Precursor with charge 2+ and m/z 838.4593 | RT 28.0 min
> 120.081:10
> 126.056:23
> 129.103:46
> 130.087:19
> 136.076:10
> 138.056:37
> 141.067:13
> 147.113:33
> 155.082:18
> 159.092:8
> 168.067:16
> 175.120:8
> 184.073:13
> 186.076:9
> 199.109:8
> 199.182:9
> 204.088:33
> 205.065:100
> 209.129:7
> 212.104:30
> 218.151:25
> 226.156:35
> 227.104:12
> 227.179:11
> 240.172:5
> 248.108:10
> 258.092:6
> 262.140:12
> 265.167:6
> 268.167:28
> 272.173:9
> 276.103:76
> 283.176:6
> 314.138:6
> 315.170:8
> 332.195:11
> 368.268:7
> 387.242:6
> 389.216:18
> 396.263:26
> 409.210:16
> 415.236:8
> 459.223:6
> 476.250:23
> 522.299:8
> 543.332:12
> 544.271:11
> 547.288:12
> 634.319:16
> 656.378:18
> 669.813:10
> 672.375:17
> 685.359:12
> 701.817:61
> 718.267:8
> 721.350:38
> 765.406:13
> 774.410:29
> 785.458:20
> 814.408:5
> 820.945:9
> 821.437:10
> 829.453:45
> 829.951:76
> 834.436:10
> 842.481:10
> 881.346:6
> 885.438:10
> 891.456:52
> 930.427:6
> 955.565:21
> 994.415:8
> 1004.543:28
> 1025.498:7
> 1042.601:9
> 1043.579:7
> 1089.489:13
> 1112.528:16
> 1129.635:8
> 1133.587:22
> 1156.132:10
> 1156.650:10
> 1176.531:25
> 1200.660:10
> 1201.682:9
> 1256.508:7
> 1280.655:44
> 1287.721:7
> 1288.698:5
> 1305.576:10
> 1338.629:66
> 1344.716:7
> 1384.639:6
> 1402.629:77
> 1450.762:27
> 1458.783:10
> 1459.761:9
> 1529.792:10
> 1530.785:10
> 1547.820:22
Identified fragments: 120.081 (F immonium), 129.103 (y1-H2O), 130.087 (y1-NH3), 147.113 (y1), 155.082 (int PG), 209.129 (b2-NH3), 218.151 (y2), 226.156 (b2), 265.167 (b3-H2O), 268.167 (int PGI), 283.176 (b3), 315.170 (y3-NH3), 332.195 (y3), 368.268 (a4), 389.216 (y4), 396.263 (b4), 409.210 (y9-NH3^2+), 415.236 (int PGIF), 459.223 (y5-NH3), 476.250 (y5), 543.332 (b5), 547.288 (y6), 634.319 (y7), 672.375 (b6), 721.350 (y8), 765.406 (b16^2+), 774.410 (y16^2+), 785.458 (b7), 829.453 (prec-H2O^2+), 829.951 (prec-NH3^2+), 834.436 (y9), 842.481 (b8), 891.456 (y10), 955.565 (b9), 1004.543 (y11), 1042.601 (b10), 1129.635 (b11), 1133.587 (y12), 1200.660 (b12), 1280.655 (y13), 1344.716 (b14), 1450.762 (y15), 1529.792 (b16), 1530.785 (y16-NH3), 1547.820 (y16)
Peptide matches:
  KPGIFELGISSASGNAK 99%
PTMs: none | Elemental formula: C74H122N20O24 | Cleavages seen: 16 of 16 | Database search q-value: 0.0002 | Taxon: Equus caballus
Apparently also in the isolation window: M[Oxidation]GAPESGM[Oxidation]AEYLFDK (2+, m/z 839.37): 205.065 (b2), 262.140 (y2), 276.103 (b3), 522.299 (y4), 685.359 (y5), 814.408 (y6), 885.438 (y7), 1176.531 (y10), 1305.576 (y11), 1402.629 (y12)

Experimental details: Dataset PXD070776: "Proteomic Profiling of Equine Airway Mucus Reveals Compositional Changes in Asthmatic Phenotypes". Sample from Equus caballus. Experimental condition: material: airway mucus from bronchoalveolar lavage fluid; extract: Alcian Blue precipitated mucus pellet, FASP tryptic digest. Digested with trypsin. Mass spectrometer: Q Exactive HF. Fragmentation method: HCD.